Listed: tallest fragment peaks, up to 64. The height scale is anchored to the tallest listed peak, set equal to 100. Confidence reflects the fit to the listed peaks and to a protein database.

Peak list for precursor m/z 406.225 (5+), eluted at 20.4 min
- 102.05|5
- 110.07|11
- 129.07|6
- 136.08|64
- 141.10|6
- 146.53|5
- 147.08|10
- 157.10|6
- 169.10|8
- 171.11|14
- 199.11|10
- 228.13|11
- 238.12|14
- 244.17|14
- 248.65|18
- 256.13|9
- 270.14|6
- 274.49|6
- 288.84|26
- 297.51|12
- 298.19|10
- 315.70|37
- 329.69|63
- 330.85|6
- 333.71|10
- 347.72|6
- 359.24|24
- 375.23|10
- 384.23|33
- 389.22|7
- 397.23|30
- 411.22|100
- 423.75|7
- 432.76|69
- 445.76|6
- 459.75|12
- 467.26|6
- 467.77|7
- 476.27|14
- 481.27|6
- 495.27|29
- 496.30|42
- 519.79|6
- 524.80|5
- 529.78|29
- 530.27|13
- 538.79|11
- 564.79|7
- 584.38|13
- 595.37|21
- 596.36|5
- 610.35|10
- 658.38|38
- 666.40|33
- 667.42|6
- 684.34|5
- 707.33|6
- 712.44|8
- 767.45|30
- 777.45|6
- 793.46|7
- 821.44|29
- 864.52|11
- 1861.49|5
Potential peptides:
* PIRPGHYPASSPTAVHAIR (confidence 99%)
Chemical formula: C91H143N29O24 | Calculated mass: 2026.0861 Da | Intensity explained: 76% | Protein match: Kinesin heavy chain isoform 5C (KIF5C, O60282) | Position in protein: 925-943 | Protein's organism: Homo sapiens | Observed mass: 2026.089 Da
Fragment ions:
- 102.05|5 unknown
- 110.07|11 immonium H
- 129.07|6 unknown
- 136.08|64 immonium Y
- 141.10|6 internal PA-CO
- 146.53|5 unknown
- 147.08|10 unknown
- 157.10|6 unknown
- 169.10|8 internal PA
- 171.11|14 internal AV
- 199.11|10 internal PT
- 228.13|11 unknown
- 238.12|14 internal PAS-H2O
- 244.17|14 unknown
- 248.65|18 y4^2
- 256.13|9 internal PAS
- 270.14|6 internal PTA
- 274.49|6 b7^3
- 288.84|26 y8^3
- 297.51|12 unknown
- 298.19|10 y5^2
- 315.70|37 unknown
- 329.69|63 b6^2
- 330.85|6 unknown
- 333.71|10 y6^2
- 347.72|6 unknown
- 359.24|24 y3
- 375.23|10 y7-H2O^2
- 384.23|33 y7^2
- 389.22|7 unknown
- 397.23|30 unknown
- 411.22|100 b7^2
- 423.75|7 y8-H2O^2
- 432.76|69 y8^2
- 445.76|6 unknown
- 459.75|12 b8^2
- 467.26|6 y9-H2O^2
- 467.77|7 unknown
- 476.27|14 y9^2
- 481.27|6 unknown
- 495.27|29 b9^2
- 496.30|42 y4
- 519.79|6 y10^2
- 524.80|5 unknown
- 529.78|29 b10-H2O^2
- 530.27|13 b10-NH3^2
- 538.79|11 b10^2
- 564.79|7 unknown
- 584.38|13 unknown
- 595.37|21 y5
- 596.36|5 unknown
- 610.35|10 unknown
- 658.38|38 b6
- 666.40|33 y6
- 667.42|6 unknown
- 684.34|5 unknown
- 707.33|6 unknown
- 712.44|8 unknown
- 767.45|30 y7
- 777.45|6 unknown
- 793.46|7 unknown
- 821.44|29 b7
- 864.52|11 unknown
- 1861.49|5 unknown

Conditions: Organism of origin: Homo sapiens. Digest: trypsin. The fragmentation method was HCD.